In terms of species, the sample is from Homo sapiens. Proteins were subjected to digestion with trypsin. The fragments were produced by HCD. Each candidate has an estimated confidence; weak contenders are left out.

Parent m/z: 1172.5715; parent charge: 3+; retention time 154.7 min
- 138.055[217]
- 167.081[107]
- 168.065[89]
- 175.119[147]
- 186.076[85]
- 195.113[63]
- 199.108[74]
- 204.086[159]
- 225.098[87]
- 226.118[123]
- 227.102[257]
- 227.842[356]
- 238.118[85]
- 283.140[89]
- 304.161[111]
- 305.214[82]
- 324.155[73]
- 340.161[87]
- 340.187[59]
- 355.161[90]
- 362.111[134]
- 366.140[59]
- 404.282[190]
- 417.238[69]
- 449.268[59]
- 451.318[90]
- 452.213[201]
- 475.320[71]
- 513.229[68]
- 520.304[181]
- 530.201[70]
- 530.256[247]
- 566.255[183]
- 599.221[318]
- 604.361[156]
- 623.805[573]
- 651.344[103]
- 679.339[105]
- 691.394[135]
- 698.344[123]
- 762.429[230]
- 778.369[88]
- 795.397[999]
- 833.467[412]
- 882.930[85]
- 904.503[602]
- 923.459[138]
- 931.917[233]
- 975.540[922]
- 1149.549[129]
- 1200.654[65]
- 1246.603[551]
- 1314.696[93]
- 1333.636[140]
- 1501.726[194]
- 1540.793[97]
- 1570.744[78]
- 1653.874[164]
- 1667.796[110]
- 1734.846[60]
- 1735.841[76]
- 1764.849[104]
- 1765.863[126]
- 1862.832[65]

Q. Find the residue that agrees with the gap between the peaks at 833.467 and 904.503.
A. The step is 71.036; alanine (A) has residue mass 71.037 and matches it.

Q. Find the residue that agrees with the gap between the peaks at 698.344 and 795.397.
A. Spacing 97.053 -> proline (P), residue mass 97.053.

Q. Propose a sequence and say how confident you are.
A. [TMTpro]-VAESAAAAPQGGPELPPS[Phospho]PASPPEQPPAPEER (near certain)

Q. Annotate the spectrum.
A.
y1: 175.119
internal PP: 195.113
internal PE-CO: 199.108
internal PQ: 226.118
internal PE: 227.102
internal PQG: 283.140
y2: 304.161
intact tag: 305.214
internal PPE: 324.155
internal PQGG: 340.161
internal PEL: 340.187
internal PEQ: 355.161
internal PPS[Phospho]: 362.111
b1: 404.282
internal PPEQ: 452.213
b2: 475.320
y4-NH3: 513.229
internal PPS[Phospho]PA: 530.201
y4: 530.256
internal PQGGPE: 566.255
b3: 604.361
y11²⁺: 623.805
b4: 691.394
y6: 698.344
b5: 762.429
y7-NH3: 778.369
y7: 795.397
b6: 833.467
y17-H3PO4²⁺: 882.930
b7: 904.503
y8: 923.459
y17²⁺: 931.917
b8: 975.540
y10: 1149.549
b10: 1200.654
y11: 1246.603
b12: 1314.696
y12: 1333.636
y14: 1501.726
b14: 1540.793
y15-H3PO4: 1570.744
b15: 1653.874
y16-H3PO4: 1667.796
y17-H3PO4: 1764.849
y17-H3PO4 M+1: 1765.863
y17: 1862.832